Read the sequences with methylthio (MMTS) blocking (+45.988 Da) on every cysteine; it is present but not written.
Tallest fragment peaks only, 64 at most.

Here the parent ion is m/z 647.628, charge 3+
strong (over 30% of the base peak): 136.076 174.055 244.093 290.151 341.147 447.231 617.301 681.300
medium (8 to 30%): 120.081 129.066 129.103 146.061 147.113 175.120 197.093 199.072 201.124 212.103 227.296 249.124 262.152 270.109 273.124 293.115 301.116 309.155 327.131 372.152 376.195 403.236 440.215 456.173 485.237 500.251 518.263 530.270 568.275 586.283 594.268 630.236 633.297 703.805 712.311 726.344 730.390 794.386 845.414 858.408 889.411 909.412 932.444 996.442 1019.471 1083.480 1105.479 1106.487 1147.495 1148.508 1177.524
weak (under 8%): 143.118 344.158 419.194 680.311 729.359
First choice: VW(kyn)LDPNESSDISM(ox)ANSR, 90%
Chemical formula: C79H125N23O32S; Backbone bonds with an ion: 14 of 16; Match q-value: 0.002; Observed mass: 1939.862 Da; Order not fixed by the main ion series: V1-W2, P5-N6
Labelled peaks: y6 (681.300) | y6-CH4SO (617.301) | b2 (290.151) | y4 (447.231) | PNE internal (341.147) | PNESSD internal (630.236) | y5 (594.268) | y9 (996.442) | y7 (794.386) | y8-CH4SO (845.414) | y7-CH4SO (730.390) | y9-CH4SO (932.444) | y8 (909.412) | y1 (175.120) | y3 (376.195) | y10 (1083.480) | y5-CH4SO (530.270) | b4 (518.263) | y13^2 (712.311) | b7 (858.408) | b10 (1147.495) | LDPN internal (440.215) | b4-H2O (500.251) | DPN internal (327.131) | y2 (262.152) | DPNE internal (456.173) | y13-NH3^2 (703.805) | b3 (403.236) | W(kyn)LD internal (419.194) | b6 (729.359) | y13-CH4SO^2 (680.311)

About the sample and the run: Species sampled: Arabidopsis thaliana. The sample: strain: Col-0; material: seedlings, 7-day-old; extract: streptavidin pull-down of biotinylated proteins, on-bead trypsin digest. Enzyme used for proteolysis: trypsin. The instrument in this experiment was Orbitrap Exploris 480; ions were fragmented by HCD.